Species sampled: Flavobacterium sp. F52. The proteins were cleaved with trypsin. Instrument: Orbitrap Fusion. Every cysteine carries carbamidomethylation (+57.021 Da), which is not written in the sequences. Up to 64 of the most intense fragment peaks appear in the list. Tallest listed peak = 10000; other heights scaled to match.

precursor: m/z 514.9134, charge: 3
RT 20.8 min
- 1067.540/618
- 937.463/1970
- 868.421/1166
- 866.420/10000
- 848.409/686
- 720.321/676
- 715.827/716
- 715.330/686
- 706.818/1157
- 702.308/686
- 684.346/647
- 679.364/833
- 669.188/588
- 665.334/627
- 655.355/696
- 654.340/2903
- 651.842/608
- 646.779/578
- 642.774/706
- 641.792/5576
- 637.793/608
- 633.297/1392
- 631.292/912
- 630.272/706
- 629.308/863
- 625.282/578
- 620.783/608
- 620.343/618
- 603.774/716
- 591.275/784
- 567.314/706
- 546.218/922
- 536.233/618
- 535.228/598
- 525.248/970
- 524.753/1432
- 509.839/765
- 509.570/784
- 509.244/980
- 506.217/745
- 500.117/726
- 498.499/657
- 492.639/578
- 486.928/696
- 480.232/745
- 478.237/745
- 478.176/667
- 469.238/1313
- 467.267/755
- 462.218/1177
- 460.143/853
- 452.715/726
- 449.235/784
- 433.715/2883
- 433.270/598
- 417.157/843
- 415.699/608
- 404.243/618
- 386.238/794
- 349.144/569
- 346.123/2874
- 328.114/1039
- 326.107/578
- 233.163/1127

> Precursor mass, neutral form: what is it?
Using (m/z − 1.00728) × 3, the mass is 1541.718 Da.

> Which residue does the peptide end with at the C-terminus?
Lysine, i.e. K.

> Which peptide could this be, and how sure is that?
1. LFTDEAPDSYKEK (prob. 0.99)

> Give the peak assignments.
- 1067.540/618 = ?
- 937.463/1970 = y8
- 868.421/1166 = ?
- 866.420/10000 = y7
- 848.409/686 = y7-H2O
- 720.321/676 = internal PDSYKE
- 715.827/716 = y12 2+ isotope
- 715.330/686 = y12 2+
- 706.818/1157 = y12-NH3 2+
- 702.308/686 = ?
- 684.346/647 = ?
- 679.364/833 = ?
- 669.188/588 = ?
- 665.334/627 = ?
- 655.355/696 = ?
- 654.340/2903 = y5
- 651.842/608 = ?
- 646.779/578 = ?
- 642.774/706 = ?
- 641.792/5576 = y11 2+
- 637.793/608 = ?
- 633.297/1392 = ?
- 631.292/912 = ?
- 630.272/706 = ?
- 629.308/863 = ?
- 625.282/578 = b11-H2O 2+
- 620.783/608 = ?
- 620.343/618 = ?
- 603.774/716 = ?
- 591.275/784 = y10 2+
- 567.314/706 = y4
- 546.218/922 = ?
- 536.233/618 = ?
- 535.228/598 = ?
- 525.248/970 = y9-NH3 2+
- 524.753/1432 = y9-H2O 2+
- 509.839/765 = ?
- 509.570/784 = ?
- 509.244/980 = precursor-NH3 3+
- 506.217/745 = ?
- 500.117/726 = ?
- 498.499/657 = ?
- 492.639/578 = ?
- 486.928/696 = ?
- 480.232/745 = ?
- 478.237/745 = ?
- 478.176/667 = ?
- 469.238/1313 = y8 2+
- 467.267/755 = ?
- 462.218/1177 = ?
- 460.143/853 = ?
- 452.715/726 = ?
- 449.235/784 = ?
- 433.715/2883 = y7 2+
- 433.270/598 = ?
- 417.157/843 = ?
- 415.699/608 = ?
- 404.243/618 = y3
- 386.238/794 = y3-H2O
- 349.144/569 = ?
- 346.123/2874 = internal TDE
- 328.114/1039 = internal TDE-H2O
- 326.107/578 = ?
- 233.163/1127 = a2